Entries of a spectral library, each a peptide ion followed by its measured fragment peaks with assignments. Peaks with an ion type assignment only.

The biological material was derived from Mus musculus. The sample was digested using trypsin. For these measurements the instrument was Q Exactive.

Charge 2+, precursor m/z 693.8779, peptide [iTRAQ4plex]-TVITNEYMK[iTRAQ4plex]
136.0760 161 Y immonium
145.1090 692 tag ion
216.0970 87 internal-TN
218.1610 239 a1
246.1570 415 b1
291.2150 999 y1
317.2310 92 a2
345.1400 132 internal-TNE
345.2250 475 b2
422.2550 505 y2
458.3100 208 b3
541.3490 87 b4-H2O
585.3190 333 y3
714.3600 125 y4
828.4070 150 y5
929.4530 340 y6
1042.5350 156 y7
1141.6050 80 y8
ID confidence: 0.99

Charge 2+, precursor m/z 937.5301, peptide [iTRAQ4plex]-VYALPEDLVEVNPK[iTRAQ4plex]
136.0760 78 Y immonium
145.1090 561 tag ion
216.1820 138 a1
244.1770 289 b1
291.2140 642 y1
342.1290 348 internal-PED
388.2670 999 y2
407.2400 371 b2
450.2830 145 a3
455.2130 189 internal-LPED
478.2780 937 b3
502.3110 157 y3
554.2850 76 internal-PEDLV
591.3620 188 b4
601.3760 74 y4
683.3230 118 internal-PEDLVE
ID confidence: 0.99